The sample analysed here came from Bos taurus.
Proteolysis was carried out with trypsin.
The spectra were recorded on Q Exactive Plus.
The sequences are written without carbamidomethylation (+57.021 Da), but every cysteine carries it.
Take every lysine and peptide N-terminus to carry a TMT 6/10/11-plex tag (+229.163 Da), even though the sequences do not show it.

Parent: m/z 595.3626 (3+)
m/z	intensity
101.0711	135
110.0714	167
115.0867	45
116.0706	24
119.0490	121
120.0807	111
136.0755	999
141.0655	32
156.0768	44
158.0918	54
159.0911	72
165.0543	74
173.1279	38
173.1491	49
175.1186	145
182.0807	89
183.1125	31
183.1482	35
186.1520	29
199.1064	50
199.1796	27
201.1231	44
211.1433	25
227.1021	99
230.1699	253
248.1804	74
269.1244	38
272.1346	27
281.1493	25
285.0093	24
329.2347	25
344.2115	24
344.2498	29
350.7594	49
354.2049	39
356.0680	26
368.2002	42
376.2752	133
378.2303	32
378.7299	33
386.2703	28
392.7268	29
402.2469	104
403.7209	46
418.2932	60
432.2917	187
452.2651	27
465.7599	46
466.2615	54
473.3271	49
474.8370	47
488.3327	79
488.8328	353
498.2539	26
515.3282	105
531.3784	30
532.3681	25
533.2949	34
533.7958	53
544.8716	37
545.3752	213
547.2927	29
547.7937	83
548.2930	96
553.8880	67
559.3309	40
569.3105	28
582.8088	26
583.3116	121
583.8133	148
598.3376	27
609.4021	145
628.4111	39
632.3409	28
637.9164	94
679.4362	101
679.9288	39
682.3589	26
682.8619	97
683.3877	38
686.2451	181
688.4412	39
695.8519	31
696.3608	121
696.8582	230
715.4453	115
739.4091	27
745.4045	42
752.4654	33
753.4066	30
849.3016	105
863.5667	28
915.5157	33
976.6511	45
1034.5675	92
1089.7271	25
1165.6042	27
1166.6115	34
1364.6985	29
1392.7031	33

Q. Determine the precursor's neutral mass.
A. 1783.066 Da, calculated as (m/z − 1.00728) × 3.

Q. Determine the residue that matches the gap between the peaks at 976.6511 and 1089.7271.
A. The distance between the peaks is 113.0760, which fits the residue mass of leucine or isoleucine (L/I), 113.0841.

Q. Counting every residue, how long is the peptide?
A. Peptide length = 11 residues.

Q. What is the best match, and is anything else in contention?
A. KLYLIQGTQVY, probability 0.99

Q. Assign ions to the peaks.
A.
* 101.0711 = immonium Q
* 136.0755 = immonium Y
* 182.0807 = y(1)
* 230.1699 = tag ion
* 281.1493 = y(2)
* 350.7594 = b(2)++
* 432.2917 = b(3)++
* 488.8328 = b(4)++
* 545.3752 = b(5)++
* 609.4021 = b(6)++
* 637.9164 = b(7)++
* 679.4362 = b(8)-H2O++
* 679.9288 = b(8)-NH3++
* 688.4412 = b(8)++
* 752.4654 = b(9)++
* 863.5667 = b(3)
* 976.6511 = b(4)
* 1089.7271 = b(5)

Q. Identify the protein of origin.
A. Hemopexin (HPX, Q3SZV7), residues 310 to 320.

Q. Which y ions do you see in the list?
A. y1 and y2.

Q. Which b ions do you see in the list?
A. b2, b3, b4, b5, b6, b7, b8 and b9.